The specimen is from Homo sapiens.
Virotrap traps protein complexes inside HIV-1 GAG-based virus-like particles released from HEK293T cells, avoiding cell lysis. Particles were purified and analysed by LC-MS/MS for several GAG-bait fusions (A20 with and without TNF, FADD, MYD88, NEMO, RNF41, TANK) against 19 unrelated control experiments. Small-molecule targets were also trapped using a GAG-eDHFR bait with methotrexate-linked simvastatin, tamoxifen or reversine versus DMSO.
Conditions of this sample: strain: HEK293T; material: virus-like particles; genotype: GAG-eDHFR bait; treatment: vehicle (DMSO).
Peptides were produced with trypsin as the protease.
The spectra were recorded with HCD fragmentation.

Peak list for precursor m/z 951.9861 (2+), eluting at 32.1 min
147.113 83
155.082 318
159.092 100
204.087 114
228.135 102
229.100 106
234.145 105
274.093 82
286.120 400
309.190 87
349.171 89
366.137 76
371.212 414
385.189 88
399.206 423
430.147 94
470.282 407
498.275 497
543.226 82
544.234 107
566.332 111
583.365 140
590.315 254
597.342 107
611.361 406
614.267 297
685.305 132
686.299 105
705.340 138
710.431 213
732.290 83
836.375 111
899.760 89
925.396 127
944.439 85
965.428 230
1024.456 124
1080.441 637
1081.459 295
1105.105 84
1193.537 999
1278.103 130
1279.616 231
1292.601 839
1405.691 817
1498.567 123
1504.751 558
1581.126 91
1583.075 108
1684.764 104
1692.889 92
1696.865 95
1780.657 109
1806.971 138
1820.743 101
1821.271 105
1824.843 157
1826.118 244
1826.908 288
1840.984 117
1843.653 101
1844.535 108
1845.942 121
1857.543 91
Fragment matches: 147.113: y1, 234.145: y2, 349.171: y3, 590.315: y5, 705.340: y6, 836.375: y7, 965.428: y8, 1080.441: y9, 1193.537: y10, 1292.601: y11, 1405.691: y12, 1504.751: y13, 1845.942: y16, 155.082: b2, 286.120: b3, 399.206: b4, 498.275: b5, 611.361: b6, 710.431: b7, 371.212: a4, 470.282: a5, 583.365: a6, 229.100: int. PM
Top candidate: GPMIVLVLDEMDQLDSK 99%
Modifications: none
Formula: C82H139N19O28S2
Precursor mass error: +5.2 ppm
Bonds covered: 15 of 16
Source protein: Cell division control protein 6 homolog (CDC6, Q99741)
Residues: 276-292
Observed mass: 1901.958 Da
Residues whose order the peaks leave open: Q13-L14